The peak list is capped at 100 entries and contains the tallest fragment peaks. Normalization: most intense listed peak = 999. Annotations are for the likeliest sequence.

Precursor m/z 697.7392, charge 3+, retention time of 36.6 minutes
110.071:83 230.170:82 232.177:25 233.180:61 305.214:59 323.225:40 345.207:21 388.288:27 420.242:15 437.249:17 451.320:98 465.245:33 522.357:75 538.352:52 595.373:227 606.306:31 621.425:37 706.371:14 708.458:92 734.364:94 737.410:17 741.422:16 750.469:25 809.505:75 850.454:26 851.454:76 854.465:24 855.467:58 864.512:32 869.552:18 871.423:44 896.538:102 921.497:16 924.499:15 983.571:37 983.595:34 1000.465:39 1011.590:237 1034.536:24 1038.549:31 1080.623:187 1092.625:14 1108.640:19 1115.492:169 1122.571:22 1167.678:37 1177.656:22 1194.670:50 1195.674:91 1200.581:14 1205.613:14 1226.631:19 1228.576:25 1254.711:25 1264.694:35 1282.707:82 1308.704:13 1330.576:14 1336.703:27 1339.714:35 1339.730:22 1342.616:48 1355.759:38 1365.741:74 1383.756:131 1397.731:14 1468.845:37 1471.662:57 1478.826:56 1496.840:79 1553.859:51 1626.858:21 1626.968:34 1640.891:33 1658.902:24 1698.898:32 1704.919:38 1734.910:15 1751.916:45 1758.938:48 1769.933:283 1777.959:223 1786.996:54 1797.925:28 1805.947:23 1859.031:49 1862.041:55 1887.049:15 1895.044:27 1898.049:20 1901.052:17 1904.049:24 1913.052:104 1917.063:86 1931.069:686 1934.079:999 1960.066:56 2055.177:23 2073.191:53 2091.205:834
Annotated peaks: 305.21 is cleaved tag; 437.25 is a1; 451.32 is y1; 465.25 is b1; 538.35 is y2; 595.37 is y3; 708.46 is y4; 809.51 is y5; 869.55 is a2; 896.54 is y6; 983.57 is y7; 983.60 is a3; 1011.59 is b3; 1080.62 is y8; 1108.64 is b4; 1167.68 is a5; 1177.66 is b5-H2O; 1194.67 is y9; 1195.67 is b5; 1254.71 is a6; 1264.69 is b6-H2O; 1282.71 is b6; 1355.76 is a7; 1365.74 is b7-H2O; 1383.76 is b7; 1468.85 is a8; 1478.83 is b8-H2O; 1496.84 is b8; 1553.86 is b9; 1626.97 is y10; 1640.89 is b10; 2091.21 is parent
Top candidate: [+304.2071]-C[+57.0215]K[+304.2071]NPSSTLGSK[+304.2071]
Confidence: high, 99%
Competing matches: nothing close
Mods: a TMTpro tag on the N-terminus, carbamidomethylation on C1, a TMTpro tag on K2 and a TMTpro tag on K11
Precursor error: -0.9 ppm
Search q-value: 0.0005
Observed mass: 2090.196 Da
Order not shown by the fragments: none

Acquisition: The origin of the sample is Rattus norvegicus. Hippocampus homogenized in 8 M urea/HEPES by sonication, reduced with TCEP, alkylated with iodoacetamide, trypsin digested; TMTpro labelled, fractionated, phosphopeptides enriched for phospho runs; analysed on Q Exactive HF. Sample conditions: material: hippocampus; time: aged (70 weeks old at start); tmt mix: ethanol gavage and water gavage rats; fraction: 5. Enzyme: trypsin. Mass spectrometer used: Q Exactive HF.